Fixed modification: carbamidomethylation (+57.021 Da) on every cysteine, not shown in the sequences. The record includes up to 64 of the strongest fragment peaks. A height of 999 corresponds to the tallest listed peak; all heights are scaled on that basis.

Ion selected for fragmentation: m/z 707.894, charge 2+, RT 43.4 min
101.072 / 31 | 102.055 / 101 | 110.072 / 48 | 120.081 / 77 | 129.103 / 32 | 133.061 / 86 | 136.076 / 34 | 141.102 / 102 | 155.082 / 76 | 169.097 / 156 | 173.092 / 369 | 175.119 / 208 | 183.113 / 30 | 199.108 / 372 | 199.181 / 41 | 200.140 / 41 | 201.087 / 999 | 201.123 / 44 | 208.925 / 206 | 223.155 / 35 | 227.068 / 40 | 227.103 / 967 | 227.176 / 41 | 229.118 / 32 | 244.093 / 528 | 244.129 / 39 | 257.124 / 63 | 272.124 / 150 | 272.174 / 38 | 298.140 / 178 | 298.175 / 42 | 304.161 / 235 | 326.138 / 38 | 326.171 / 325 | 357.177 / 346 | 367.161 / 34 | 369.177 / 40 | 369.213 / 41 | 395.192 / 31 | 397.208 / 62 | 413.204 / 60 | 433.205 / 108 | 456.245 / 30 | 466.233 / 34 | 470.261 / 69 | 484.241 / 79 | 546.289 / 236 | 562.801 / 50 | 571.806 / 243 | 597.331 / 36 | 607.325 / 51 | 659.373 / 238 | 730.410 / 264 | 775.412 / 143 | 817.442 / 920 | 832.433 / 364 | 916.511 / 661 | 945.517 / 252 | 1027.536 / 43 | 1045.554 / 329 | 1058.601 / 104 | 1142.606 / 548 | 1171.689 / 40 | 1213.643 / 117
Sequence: DQLLLGPAYATPR, good
Modified residues: none; Calculated monoisotopic mass: 1413.7616 Da; Share of listed intensity explained: 20%; Backbone bonds with an ion: 8 of 12; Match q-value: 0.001; Order taken from the database: D1-Q2, P7-A8, Y9-T11
Assignments:
101.072 / 31 <immonium Q> | 102.055 / 101 <unknown> | 110.072 / 48 <unknown> | 120.081 / 77 <unknown> | 129.103 / 32 <unknown> | 133.061 / 86 <unknown> | 136.076 / 34 <immonium Y> | 141.102 / 102 <unknown> | 155.082 / 76 <unknown> | 169.097 / 156 <unknown> | 173.092 / 369 <unknown> | 175.119 / 208 <y1> | 183.113 / 30 <unknown> | 199.108 / 372 <unknown> | 199.181 / 41 <unknown> | 200.140 / 41 <unknown> | 201.087 / 999 <unknown> | 201.123 / 44 <unknown> | 208.925 / 206 <unknown> | 223.155 / 35 <unknown> | 227.068 / 40 <b2-NH3> | 227.103 / 967 <unknown> | 227.176 / 41 <unknown> | 229.118 / 32 <unknown> | 244.093 / 528 <b2> | 244.129 / 39 <unknown> | 257.124 / 63 <unknown> | 272.124 / 150 <unknown> | 272.174 / 38 <y2> | 298.140 / 178 <unknown> | 298.175 / 42 <unknown> | 304.161 / 235 <unknown> | 326.138 / 38 <unknown> | 326.171 / 325 <unknown> | 357.177 / 346 <b3> | 367.161 / 34 <unknown> | 369.177 / 40 <unknown> | 369.213 / 41 <unknown> | 395.192 / 31 <unknown> | 397.208 / 62 <unknown> | 413.204 / 60 <unknown> | 433.205 / 108 <unknown> | 456.245 / 30 <unknown> | 466.233 / 34 <unknown> | 470.261 / 69 <b4> | 484.241 / 79 <unknown> | 546.289 / 236 <unknown> | 562.801 / 50 <unknown> | 571.806 / 243 <unknown> | 597.331 / 36 <unknown> | 607.325 / 51 <y5> | 659.373 / 238 <unknown> | 730.410 / 264 <unknown> | 775.412 / 143 <y7> | 817.442 / 920 <unknown> | 832.433 / 364 <y8> | 916.511 / 661 <unknown> | 945.517 / 252 <y9> | 1027.536 / 43 <unknown> | 1045.554 / 329 <unknown> | 1058.601 / 104 <y10> | 1142.606 / 548 <unknown> | 1171.689 / 40 <y11> | 1213.643 / 117 <unknown>
Looks chimeric with: AEAPEVSAILEER (2+), giving 201.087 is b2; 272.124 is b3; 304.161 is y2; 369.177 is b4; 433.205 is y3; 546.289 is y4; 659.373 is y5; 730.410 is y6; 817.442 is y7; 916.511 is y8; 1045.554 is y9; 1142.606 is y10; 1213.643 is y11

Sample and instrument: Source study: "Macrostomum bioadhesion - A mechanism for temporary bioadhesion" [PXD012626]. Organism(s): Macrostomum lignano. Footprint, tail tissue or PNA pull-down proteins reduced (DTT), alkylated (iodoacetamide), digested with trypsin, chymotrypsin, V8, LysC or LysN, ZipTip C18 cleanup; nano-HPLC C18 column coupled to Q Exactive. Sample details: strain: DV1; material: tail tissue; extract: deglycosylated. Enzyme: trypsin. Instrument: Q Exactive; fragmentation: HCD.